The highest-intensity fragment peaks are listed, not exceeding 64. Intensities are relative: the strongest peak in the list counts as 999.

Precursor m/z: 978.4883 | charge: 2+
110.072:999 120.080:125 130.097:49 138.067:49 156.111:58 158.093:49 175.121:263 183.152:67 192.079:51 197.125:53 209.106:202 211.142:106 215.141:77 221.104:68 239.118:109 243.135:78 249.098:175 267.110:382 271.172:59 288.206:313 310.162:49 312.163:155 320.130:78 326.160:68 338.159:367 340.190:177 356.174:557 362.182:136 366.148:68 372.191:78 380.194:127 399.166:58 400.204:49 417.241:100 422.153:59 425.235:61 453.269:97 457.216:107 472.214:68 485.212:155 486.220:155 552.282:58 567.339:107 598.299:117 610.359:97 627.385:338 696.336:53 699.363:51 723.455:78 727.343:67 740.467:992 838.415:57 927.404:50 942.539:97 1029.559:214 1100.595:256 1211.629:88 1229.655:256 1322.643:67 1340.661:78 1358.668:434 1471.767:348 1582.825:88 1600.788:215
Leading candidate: FAHELEEASSDLPIELR
Estimated probability: 99%
Close rivals: n/a
PTMs: none
Chemical formula: C86H134N22O30
Bonds covered: 12 of 16
Species: Corynebacterium glutamicum
Observed mass: 1954.962 Da
Interpreted peaks:
- 110.07: imm(H)
- 120.08: imm(F)
- 158.09: y1-17
- 175.12: y1
- 215.14: internal-EL-28
- 243.14: internal-EL
- 249.10: internal-HE-18
- 267.11: internal-HE
- 271.17: y2-17
- 288.21: y2
- 338.16: b3-18
- 356.17: b3
- 362.18: internal-HEL-18
- 380.19: internal-HEL
- 417.24: y3
- 453.27: internal-LPIE
- 457.22: a4
- 485.21: b4
- 598.30: b5
- 610.36: y5-17
- 627.39: y5
- 727.34: b6
- 740.47: y6
- 927.40: b8
- 942.54: y8
- 1029.56: y9
- 1100.60: y10
- 1211.63: y11-18
- 1229.66: y11
- 1340.66: y12-18
- 1358.67: y12
- 1471.77: y13
- 1582.83: y14-18
- 1600.79: y14

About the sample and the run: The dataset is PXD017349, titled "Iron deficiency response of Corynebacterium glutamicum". Species sampled: Corynebacterium glutamicum ATCC 13032. Experimental condition: strain: ATCC 13032; genotype: wild type; material: cells; medium: glucose minimal medium; time: late exponential phase; treatment: regular iron; dose: 36 µM iron. Enzymatic digestion was performed using trypsin. These spectra were measured on TripleTOF 6600.